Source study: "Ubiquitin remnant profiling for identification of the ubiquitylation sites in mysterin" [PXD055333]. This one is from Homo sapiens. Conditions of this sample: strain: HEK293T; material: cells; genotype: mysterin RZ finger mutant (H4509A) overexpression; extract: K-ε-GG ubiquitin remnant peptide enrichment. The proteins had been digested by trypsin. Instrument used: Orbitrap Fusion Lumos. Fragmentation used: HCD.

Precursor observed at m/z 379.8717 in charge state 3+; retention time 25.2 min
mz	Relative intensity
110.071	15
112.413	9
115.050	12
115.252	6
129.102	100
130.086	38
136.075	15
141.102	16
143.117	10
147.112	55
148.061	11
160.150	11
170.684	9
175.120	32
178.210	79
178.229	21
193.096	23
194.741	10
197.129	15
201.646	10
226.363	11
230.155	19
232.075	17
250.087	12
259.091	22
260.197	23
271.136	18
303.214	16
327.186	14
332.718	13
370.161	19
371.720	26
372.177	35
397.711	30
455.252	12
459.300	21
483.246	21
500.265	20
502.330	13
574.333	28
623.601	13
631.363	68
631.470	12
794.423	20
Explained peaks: 175.120: y1; 303.214: y2; 201.646: y3++; 459.300: y4; 230.155: y4++; 574.333: y5; 794.423: y7; 397.711: y7++; 136.075: imm. Y
Potential peptides:
* TK(gg)GYDGVKR: high, 99%
Formula: C48H80N16O16
Monoisotopic mass: 1136.5938 Da
Precursor error: -0.5 ppm
Matched intensity: 19%
Protein: Sentrin-specific protease 3 (SENP3, Q9H4L4)
Protein positions: 435-443
Protein's organism: Homo sapiens
Stretches of unproven order: T1-K2, G3-Y4